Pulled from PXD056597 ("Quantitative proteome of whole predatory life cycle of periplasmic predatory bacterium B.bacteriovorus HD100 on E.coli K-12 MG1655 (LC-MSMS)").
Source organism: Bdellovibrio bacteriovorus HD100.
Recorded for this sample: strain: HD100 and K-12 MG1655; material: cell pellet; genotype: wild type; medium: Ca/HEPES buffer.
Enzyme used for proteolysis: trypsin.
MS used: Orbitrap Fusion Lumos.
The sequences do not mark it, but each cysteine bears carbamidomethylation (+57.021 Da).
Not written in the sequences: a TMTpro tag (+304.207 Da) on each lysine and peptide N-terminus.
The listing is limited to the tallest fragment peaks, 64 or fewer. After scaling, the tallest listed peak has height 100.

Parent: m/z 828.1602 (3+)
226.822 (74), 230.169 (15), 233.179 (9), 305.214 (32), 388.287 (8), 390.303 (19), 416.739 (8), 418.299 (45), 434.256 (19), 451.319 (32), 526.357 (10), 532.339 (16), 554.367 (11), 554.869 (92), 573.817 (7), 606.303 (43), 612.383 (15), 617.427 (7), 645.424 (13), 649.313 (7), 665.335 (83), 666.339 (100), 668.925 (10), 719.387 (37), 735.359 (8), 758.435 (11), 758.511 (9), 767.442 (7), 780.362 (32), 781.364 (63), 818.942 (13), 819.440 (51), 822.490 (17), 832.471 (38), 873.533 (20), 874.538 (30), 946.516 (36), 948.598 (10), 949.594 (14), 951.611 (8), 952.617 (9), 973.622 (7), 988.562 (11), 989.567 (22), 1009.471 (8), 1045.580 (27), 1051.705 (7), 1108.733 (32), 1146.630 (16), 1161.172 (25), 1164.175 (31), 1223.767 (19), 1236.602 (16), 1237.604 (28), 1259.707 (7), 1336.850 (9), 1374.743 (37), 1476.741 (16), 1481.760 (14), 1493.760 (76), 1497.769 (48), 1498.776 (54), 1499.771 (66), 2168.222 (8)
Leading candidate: EGDLLNVTLDGPAKK
Certainty: 99%
Runners-up: none
Elemental formula: C92[13C]21H191N21[15N]6O33 | Monoisotopic mass: 2481.4624 Da | Backbone bonds with an ion: 11 of 14 | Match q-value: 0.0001 | From protein: Flagellar L-ring protein (flgH, Q6MQD8) | Residues: 102-116 | Order taken from the database: G2-D3, P12-K14
Ion assignments: [(305.214, "tag ion"), (434.256, "b1"), (451.319, "y1"), (526.357, "y4^2"), (554.869, "y5^2"), (606.303, "b3"), (612.383, "y6^2"), (668.925, "y7^2"), (719.387, "b4"), (822.490, "p-NH3^3"), (832.471, "b5"), (873.533, "y11-H2O^2"), (946.516, "b6"), (1045.580, "b7"), (1051.705, "y4"), (1108.733, "y5"), (1146.630, "b8"), (1223.767, "y6"), (1259.707, "b9"), (1336.850, "y7"), (1374.743, "b10")]
Apparently also in the isolation window: INLLDDNQFTR/2 at m/z 826.95, with b2 532.339, b3 645.424, y5 665.335, b4 758.511, y6 780.362, b6 988.562